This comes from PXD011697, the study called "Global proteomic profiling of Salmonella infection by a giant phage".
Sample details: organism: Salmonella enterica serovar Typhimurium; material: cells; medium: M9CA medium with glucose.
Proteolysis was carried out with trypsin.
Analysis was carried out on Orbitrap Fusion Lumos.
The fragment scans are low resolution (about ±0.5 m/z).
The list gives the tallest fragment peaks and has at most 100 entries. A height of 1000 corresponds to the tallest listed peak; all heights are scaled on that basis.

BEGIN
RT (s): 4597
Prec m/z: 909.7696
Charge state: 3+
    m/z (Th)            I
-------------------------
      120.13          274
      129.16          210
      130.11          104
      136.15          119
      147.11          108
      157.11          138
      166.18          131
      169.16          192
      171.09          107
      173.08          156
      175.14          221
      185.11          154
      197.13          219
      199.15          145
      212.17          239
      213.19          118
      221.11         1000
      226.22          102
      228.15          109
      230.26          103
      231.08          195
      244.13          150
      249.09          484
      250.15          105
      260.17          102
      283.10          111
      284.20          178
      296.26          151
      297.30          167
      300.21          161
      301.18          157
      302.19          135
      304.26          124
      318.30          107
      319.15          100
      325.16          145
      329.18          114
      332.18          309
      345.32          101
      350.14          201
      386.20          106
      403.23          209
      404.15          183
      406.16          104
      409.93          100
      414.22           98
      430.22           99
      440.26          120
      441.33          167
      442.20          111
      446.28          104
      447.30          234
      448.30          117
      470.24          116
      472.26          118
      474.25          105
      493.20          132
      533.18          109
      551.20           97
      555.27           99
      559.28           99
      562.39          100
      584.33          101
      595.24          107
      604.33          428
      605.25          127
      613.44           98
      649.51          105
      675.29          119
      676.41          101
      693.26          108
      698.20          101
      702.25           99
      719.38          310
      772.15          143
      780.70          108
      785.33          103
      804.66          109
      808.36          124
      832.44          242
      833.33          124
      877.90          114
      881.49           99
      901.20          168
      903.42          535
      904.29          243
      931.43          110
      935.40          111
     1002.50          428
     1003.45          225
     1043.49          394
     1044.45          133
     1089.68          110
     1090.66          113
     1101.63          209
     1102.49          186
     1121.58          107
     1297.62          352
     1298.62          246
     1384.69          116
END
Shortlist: {"TFTASSSSC(+57.02)AITESPVVVALDYHER": "99%"}
Chemical formula: C117H183N31O42S | Theoretical neutral mass: 2726.2858 Da | Share of listed intensity explained: 44% | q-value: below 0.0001 | Residues whose order the peaks leave open: T1-F2, A4-S6, S7-E13, P15-V16
Peak assignments: 221.11: a2 | 903.42: y7 | 249.09: b2 | 1002.50: y8 | 604.33: y4 | 1297.62: y11 | 719.38: y5 | 332.18: b3-H2O | 120.13: immonium F | 1298.62: y11 iso1 | 904.29: y7 iso1 | 832.44: y6 | 1003.45: y8 iso1 | 175.14: y1 | 1101.63: y9 | 403.23: b4-H2O | 350.14: b3 | 231.08: b2-H2O | 441.33: y3 | 157.11: y1-H2O | 605.25: y4 iso1 | 833.33: y6 iso1 | 304.26: y2 | 136.15: immonium Y | 1384.69: y12 | 595.24: b6 | 649.51: y11^2 | 702.25: y5-NH3